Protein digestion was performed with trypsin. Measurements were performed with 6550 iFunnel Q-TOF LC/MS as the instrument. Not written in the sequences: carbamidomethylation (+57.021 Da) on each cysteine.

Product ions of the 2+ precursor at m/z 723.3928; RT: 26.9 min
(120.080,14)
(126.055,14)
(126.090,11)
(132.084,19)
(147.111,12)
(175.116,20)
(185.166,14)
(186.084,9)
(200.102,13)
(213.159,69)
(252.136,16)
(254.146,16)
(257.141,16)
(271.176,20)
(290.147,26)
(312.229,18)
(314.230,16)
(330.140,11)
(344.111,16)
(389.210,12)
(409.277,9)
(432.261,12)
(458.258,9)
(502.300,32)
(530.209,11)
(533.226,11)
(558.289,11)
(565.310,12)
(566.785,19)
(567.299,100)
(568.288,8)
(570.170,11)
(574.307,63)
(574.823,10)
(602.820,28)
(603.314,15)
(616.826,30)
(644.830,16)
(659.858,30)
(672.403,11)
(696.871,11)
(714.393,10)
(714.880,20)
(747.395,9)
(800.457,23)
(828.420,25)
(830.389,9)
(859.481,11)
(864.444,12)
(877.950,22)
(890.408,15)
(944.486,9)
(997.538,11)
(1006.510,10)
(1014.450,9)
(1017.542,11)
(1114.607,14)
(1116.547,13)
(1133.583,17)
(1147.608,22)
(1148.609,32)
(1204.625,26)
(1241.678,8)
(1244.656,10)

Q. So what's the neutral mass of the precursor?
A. Take the m/z, subtract 1.00728, multiply what remains by 2, and you get 1444.771 Da.

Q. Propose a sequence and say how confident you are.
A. {"GAIGPYSQAVLVDR": "99%"}

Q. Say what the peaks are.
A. {"175.116": "y1 +R", "290.147": "y2 +D", "389.210": "y3 +V", "502.300": "y4 +L", "672.403": "y6 +AV", "800.457": "y7 +Q", "1147.608": "y10 +PYS", "574.307": "y10++", "1204.625": "y11 +G", "602.820": "y11++", "944.486": "b10", "565.310": "y10-H2O++", "714.393": "precursor-H2O++", "714.880": "precursor-NH3++", "312.229": "int VLV"}

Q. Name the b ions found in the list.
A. b10.

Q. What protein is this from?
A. 2-iminobutanoate/2-iminopropanoate deaminase (RIDA, P52758), residues 16 to 29.